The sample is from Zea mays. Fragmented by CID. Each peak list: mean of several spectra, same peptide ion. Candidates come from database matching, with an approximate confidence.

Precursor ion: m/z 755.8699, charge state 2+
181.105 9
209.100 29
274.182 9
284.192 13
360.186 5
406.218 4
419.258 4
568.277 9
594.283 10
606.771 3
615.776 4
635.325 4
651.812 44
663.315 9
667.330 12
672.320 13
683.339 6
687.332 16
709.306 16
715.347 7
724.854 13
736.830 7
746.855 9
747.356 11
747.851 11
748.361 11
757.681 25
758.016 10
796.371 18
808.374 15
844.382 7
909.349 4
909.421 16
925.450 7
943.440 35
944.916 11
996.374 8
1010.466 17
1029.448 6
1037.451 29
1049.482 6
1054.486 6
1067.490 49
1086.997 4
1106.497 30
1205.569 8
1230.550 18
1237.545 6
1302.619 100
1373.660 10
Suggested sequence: HAPVYFETYEVR
Estimated probability: 0.99
Formula: C71H99N17O20; Monoisotopic mass: 1509.7252 Da; Share of listed intensity explained: 56%
Annotated peaks:
1302.619,y10
651.812,y10^2+
943.440,y7
1106.497,y8
209.100,b2
796.371,y6
687.332,y11^2+
667.330,y5
748.361,prec-NH3^2+ 2nd isotope
747.851,prec-NH3^2+ isotope
747.356,prec-NH3^2+
1373.660,y11
594.283,y9-H2O^2+
568.277,b5
274.182,y2
181.105,a2
746.855,prec-H2O^2+
1205.569,y9
715.347,b6
844.382,b7
1237.545,b10
360.186,internal PVY